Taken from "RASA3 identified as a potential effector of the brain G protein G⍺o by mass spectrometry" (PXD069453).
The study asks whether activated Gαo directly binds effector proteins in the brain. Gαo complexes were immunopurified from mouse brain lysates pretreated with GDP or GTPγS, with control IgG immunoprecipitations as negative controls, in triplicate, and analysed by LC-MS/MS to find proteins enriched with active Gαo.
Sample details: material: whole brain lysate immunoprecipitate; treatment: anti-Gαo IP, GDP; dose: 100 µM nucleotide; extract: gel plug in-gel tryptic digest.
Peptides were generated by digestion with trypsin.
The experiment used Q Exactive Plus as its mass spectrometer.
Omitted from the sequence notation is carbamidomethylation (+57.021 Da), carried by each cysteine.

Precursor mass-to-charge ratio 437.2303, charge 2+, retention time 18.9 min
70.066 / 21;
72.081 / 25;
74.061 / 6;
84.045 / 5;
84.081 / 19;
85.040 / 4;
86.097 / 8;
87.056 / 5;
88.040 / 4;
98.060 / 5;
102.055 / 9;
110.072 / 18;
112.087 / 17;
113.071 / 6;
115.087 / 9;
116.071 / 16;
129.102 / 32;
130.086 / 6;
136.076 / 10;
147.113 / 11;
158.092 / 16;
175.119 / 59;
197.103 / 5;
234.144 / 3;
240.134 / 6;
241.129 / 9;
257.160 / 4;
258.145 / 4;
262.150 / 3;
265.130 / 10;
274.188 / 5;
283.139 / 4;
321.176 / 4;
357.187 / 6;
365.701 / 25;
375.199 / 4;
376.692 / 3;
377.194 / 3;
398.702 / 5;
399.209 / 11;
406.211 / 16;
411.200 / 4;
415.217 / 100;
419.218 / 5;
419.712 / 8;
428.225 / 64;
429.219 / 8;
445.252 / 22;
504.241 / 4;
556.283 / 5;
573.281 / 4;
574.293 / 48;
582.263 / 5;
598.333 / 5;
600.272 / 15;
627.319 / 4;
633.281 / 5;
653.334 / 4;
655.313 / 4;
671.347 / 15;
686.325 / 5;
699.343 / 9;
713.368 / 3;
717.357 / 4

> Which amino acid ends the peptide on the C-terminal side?
That is arginine (R).

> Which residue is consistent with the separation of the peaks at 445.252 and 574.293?
The match is glutamate (E): gap 129.041, residue mass 129.043.

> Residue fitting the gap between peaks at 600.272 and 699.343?
A residue mass of 99.068, that of valine (V), matches the observed gap of 99.071.

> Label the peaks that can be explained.
y1+ 175.12; y2+ 274.19; y4+ 445.25; y5+ 574.29; y6++ 365.70; b5+ 600.27; b6+ 699.34; y1-NH3+ 158.09; y2-NH3+ 257.16; y5-H2O+ 556.28; y6-NH3+ 713.37; y6-NH3++ 357.19; b2-NH3+ 283.14; b3-H2O+ 411.20; b5-H2O+ 582.26; a1+ 116.07; a6+ 671.35; precursor-H2O++ 428.23; V immonium 72.08; T immonium 74.06; E-H2O immonium 84.05; N immonium 87.06; E immonium 102.06; R-NH3 immonium 112.09

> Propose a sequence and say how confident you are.
[Acetyl]-TREGNVR
Match probability: 90%

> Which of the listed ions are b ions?
b5 and b6.

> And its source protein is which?
Guanine nucleotide-binding protein G(I)/G(S)/G(T) subunit beta-2 (Gnb2, P62880), residues 128 to 134; the same sequence is also encoded elsewhere (other genes: 2).

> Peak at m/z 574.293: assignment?
The signal at m/z 574.293 is annotated y5+: the last 5 residues (EGNVR), charge 1+.